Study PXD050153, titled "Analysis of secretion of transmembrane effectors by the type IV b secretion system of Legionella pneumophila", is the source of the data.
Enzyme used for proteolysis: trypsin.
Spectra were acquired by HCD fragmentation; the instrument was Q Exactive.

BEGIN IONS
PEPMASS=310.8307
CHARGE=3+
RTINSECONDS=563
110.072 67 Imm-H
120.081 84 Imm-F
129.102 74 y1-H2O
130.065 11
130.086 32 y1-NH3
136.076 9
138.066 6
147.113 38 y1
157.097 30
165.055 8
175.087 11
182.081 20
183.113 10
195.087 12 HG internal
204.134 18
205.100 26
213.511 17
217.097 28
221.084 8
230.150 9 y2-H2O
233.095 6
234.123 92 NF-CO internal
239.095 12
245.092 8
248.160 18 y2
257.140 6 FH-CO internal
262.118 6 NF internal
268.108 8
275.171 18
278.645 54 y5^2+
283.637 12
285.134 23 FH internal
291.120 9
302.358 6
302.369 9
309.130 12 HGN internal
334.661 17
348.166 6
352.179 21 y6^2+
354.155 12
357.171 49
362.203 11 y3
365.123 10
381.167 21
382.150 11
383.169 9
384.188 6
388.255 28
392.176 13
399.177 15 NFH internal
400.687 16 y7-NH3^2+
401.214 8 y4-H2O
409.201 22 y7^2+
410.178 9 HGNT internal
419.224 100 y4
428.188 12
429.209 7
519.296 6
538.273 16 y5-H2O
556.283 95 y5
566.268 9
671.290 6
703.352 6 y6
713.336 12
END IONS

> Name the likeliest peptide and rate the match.
INFHGNTK - high, 99%